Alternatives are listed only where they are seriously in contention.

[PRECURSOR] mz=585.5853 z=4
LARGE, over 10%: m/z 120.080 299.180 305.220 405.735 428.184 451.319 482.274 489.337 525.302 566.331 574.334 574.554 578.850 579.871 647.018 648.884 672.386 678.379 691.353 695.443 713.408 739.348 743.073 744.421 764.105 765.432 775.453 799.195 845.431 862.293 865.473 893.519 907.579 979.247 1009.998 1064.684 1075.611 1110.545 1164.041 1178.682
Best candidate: (tmtpro)-FNLDALVTHTLPFDK(tmtpro) (high)
Modified residues: a TMTpro tag on the N-terminus and a TMTpro tag on K15
Calculated mass: 2338.3182 Da
Precursor error: -2.6 ppm
Backbone bonds with an ion: 6 of 14
Neutral mass: 2338.312 Da
Peak labels: 120.080 -> Imm-F; 405.735 -> y4^2+; 451.319 -> y1; 566.331 -> b2; 672.386 -> y9-H2O^2+; 713.408 -> y3; 765.432 -> b11^2+; 865.473 -> b5; 1178.682 -> b8

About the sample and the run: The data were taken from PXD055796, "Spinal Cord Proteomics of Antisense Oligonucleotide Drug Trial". Sample: Homo sapiens. Conditions of this sample: run type: fraction series; material: spinal cord tissue; extract: high-pH reversed-phase peptide fraction; fraction: 28. The digesting enzyme was trypsin. Instrument and fragmentation method: Orbitrap Astral, HCD.